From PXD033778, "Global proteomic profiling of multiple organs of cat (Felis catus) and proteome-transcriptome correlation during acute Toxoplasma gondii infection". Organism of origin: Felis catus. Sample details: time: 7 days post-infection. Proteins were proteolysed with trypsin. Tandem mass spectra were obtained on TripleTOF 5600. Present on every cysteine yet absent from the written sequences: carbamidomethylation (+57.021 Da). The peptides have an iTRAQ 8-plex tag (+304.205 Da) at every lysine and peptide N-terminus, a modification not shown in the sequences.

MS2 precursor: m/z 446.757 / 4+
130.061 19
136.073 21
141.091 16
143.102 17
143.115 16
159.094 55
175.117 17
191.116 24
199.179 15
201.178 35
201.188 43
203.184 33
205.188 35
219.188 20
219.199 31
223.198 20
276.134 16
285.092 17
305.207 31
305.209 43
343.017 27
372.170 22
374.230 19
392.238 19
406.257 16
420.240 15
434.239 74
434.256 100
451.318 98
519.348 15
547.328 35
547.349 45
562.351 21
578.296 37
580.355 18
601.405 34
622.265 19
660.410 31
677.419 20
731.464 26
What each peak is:
451.32: y1
580.36: y2
677.42: y3
434.26: b1
547.35: b2
660.41: b3
731.46: b4
562.35: y2-H2O
406.26: a1
519.35: a2
Top hit: ELLAFQTPEK
Probability correct: 90%
Modified residues: only the fixed ones
Formula: C68[13C]14H134N18[15N]2O23
Explained intensity: 32%
Bonds covered: 7 of 9
Order not shown by the fragments: F5-T7